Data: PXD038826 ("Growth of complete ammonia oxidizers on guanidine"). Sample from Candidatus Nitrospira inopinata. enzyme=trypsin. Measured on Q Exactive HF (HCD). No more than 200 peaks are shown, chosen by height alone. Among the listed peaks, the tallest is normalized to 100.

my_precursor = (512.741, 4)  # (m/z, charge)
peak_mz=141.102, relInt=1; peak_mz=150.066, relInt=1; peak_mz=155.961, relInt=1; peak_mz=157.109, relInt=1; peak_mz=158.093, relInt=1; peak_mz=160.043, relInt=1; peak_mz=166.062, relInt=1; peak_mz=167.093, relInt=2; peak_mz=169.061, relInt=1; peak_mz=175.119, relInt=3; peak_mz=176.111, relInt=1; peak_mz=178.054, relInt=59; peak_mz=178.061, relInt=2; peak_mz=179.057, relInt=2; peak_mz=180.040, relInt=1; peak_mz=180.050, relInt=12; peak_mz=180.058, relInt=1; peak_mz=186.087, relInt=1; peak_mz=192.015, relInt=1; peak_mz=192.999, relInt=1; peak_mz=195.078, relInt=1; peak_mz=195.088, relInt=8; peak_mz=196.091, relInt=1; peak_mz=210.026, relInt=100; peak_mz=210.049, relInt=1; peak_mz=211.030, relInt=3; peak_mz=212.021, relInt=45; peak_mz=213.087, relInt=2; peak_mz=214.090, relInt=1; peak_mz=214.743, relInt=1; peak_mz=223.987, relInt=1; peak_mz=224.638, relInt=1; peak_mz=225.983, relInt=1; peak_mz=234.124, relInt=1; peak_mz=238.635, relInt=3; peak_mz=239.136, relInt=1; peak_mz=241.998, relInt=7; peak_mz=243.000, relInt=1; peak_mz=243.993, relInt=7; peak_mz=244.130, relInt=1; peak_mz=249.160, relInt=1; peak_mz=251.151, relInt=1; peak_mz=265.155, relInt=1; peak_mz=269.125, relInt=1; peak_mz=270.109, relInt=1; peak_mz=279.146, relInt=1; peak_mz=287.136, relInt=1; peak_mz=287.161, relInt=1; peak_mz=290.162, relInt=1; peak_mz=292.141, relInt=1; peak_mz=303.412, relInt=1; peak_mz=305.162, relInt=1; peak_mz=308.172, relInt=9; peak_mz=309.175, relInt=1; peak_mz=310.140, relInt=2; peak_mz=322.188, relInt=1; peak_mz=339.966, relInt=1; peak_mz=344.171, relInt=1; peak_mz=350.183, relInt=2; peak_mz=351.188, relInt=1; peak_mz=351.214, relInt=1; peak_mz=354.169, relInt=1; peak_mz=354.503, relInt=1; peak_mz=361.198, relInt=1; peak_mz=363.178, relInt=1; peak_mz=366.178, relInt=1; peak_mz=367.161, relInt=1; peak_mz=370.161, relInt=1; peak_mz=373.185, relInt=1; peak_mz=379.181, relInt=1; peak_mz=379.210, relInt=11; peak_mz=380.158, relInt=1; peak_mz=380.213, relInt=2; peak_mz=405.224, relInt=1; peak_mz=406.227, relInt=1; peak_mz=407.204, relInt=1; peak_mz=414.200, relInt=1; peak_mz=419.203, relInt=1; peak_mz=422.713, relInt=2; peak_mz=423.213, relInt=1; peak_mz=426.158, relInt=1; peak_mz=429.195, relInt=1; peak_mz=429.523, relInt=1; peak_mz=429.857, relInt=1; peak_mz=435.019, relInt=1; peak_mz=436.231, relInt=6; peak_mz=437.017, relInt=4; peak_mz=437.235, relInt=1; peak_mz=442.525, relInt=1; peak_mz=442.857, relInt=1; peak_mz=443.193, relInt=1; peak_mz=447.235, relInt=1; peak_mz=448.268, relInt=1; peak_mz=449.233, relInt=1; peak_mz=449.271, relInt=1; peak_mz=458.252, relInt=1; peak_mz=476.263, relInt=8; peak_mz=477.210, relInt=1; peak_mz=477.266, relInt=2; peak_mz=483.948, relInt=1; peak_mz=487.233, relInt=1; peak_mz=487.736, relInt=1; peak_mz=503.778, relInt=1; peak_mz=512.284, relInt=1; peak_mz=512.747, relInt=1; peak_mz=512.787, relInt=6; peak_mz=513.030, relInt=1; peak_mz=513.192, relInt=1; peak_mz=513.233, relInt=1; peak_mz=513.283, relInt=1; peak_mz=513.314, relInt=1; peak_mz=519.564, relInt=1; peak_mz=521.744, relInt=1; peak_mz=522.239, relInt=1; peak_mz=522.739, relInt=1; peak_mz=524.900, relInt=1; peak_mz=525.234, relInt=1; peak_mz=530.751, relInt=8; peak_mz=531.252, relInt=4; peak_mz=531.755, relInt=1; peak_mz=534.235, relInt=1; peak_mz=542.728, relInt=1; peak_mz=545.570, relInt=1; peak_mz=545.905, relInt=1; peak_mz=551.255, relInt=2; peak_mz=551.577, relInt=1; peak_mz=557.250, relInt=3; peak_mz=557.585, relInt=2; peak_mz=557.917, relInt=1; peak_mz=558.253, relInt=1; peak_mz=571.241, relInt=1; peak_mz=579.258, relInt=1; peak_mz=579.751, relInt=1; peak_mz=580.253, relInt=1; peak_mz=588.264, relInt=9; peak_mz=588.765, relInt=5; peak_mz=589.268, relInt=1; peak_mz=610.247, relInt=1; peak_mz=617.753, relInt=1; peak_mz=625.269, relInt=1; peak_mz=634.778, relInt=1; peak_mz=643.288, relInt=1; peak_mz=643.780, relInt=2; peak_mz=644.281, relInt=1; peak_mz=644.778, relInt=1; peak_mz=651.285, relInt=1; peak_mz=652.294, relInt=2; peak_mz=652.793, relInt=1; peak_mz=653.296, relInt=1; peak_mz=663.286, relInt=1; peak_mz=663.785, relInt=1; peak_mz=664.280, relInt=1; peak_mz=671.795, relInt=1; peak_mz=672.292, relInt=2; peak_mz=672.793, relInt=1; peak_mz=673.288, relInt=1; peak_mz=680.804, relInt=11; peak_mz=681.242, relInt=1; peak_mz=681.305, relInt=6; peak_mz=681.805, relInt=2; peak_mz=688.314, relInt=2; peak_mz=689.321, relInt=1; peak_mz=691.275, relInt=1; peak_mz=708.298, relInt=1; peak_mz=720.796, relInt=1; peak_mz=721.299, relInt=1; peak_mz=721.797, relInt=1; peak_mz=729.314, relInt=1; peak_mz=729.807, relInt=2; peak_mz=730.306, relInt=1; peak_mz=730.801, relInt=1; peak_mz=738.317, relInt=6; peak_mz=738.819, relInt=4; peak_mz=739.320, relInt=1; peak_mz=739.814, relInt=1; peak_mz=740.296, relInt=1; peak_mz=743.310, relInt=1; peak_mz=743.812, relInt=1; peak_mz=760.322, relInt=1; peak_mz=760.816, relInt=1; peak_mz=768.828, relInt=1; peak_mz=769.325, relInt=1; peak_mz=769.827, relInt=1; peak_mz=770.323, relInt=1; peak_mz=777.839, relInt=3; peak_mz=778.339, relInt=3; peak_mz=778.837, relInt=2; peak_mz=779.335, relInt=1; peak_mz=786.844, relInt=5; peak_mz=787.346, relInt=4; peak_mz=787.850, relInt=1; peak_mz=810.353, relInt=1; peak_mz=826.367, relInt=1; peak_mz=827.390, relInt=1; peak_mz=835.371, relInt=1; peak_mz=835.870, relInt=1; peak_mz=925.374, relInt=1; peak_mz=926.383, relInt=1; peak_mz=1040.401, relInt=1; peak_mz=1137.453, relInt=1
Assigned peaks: 157.109 y1-H2O, 158.093 y1-NH3, 167.093 a2, 175.119 y1, 195.088 b2, 196.091 b2 13C, 238.635 b5^2+, 239.136 b5^2+ 13C, 270.109 internal PDG, 287.161 b6^2+, 290.162 b3-H2O, 305.162 y2-NH3, 308.172 b3, 309.175 b3 13C, 310.140 internal PPD, 322.188 y2, 351.214 a4, 354.169 y8^3+, 354.503 y8^3+ 13C, 361.198 b4-H2O, 367.161 internal PPDG, 373.185 b8^2+, 379.210 b4, 380.213 b4 13C, 414.200 y6-NH3^2+, 419.203 y3-NH3, 422.713 y6^2+, 423.213 internal ERH, 436.231 y3, 437.235 y3 13C, 448.268 a5, 449.271 a5 13C, 458.252 b5-H2O, 476.263 b5, 477.266 b5 13C, 487.233 y7^2+, 487.736 y7^2+ 13C, 513.192 internal PDGQD, 521.744 y8-H2O^2+, 522.239 y8-NH3^2+, 522.739 y8-NH3^2+ 13C, 524.900 y13^3+, 525.234 y13^3+ 13C, 530.751 y8^2+, 531.252 y8^2+ 13C, 531.755 y8^2+ 13C2, 534.235 y4-NH3, 551.255 y4, 557.250 y14^3+, 557.585 y14^3+ 13C, 557.917 y14^3+ 13C2, 558.253 y14^3+ 13C3, 579.258 y9-H2O^2+, 579.751 y9-NH3^2+, 580.253 y9-NH3^2+ 13C, 588.264 y9^2+, 588.765 y9^2+ 13C, 589.268 y9^2+ 13C2, 610.247 internal PPDGQD, 643.288 y10-H2O^2+, 643.780 y10-NH3^2+, 644.281 y10-NH3^2+ 13C, 644.778 y10-NH3^2+ 13C2, 652.294 y10^2+, 652.793 y10^2+ 13C, 653.296 y10^2+ 13C2, 671.795 y11-H2O^2+, 688.314 y5, 689.321 y5 13C, 729.314 y12-H2O^2+, 729.807 y12-NH3^2+, 730.306 y12-NH3^2+ 13C, 738.317 y12^2+, 738.819 y12^2+ 13C, 739.320 y12^2+ 13C2, 777.839 y13-H2O^2+, 778.339 y13-H2O^2+ 13C, 778.837 y13-H2O^2+ 13C2, 779.335 y13-H2O^2+ 13C3, 786.844 y13^2+, 787.346 y13^2+ 13C, 787.850 y13^2+ 13C2, 826.367 y14-H2O^2+, 827.390 y6-NH3, 835.371 y14^2+, 835.870 y14^2+ 13C
Possible identities: {"GHLAPPDGQDSERHDNFR": 0.99}
Elemental formula: C85H126N30O30 | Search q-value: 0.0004 | Species: Candidatus Nitrospira